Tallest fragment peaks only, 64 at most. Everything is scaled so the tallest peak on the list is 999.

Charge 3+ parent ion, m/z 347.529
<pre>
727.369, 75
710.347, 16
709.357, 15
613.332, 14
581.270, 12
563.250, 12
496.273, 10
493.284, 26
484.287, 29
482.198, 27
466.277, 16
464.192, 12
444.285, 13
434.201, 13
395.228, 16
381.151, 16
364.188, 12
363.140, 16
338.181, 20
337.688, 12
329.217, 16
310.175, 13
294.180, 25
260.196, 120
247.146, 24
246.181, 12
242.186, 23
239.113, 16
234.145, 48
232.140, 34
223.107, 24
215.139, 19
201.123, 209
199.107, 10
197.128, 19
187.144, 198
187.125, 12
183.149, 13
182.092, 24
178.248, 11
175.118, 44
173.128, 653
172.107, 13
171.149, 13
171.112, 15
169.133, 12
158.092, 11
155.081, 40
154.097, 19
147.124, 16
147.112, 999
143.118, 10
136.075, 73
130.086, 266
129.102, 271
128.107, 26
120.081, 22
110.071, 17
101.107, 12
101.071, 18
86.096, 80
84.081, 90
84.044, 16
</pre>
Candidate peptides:
1) VTINEHTVK (0.99)
Elemental formula: C45H77N13O15
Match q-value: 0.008
Measured neutral mass: 1039.565 Da
Order not fixed by the main ion series: V1-T2, H6-T7
Assignments: 147.112 [y1], 173.128 [a2], 129.102 [y1-18], 130.086 [y1-17], 201.123 [b2], 187.144 [int(TI-28)], 84.081 [immonium K-17], 86.096 [immonium L/I], 727.369 [y6], 484.287 [y4], 482.198 [int(NEHT)], 338.181 [int(HTV)], 197.128 [int(TI-18)], 215.139 [int(TI)], 110.071 [immonium H], 84.044 [immonium E-18], 329.217 [y3-18], 710.347 [y6-17], 381.151 [int(NEH)], 239.113 [int(HT)], 363.140 [int(NEH-18)], 466.277 [y4-18], 709.357 [y6-18], 613.332 [y5], 101.107 [immonium K], 364.188 [y6^2], 246.181 [y2]

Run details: Experimental condition: organism: Saccharomyces cerevisiae. The digesting enzyme was trypsin. Precursor fragmentation: HCD.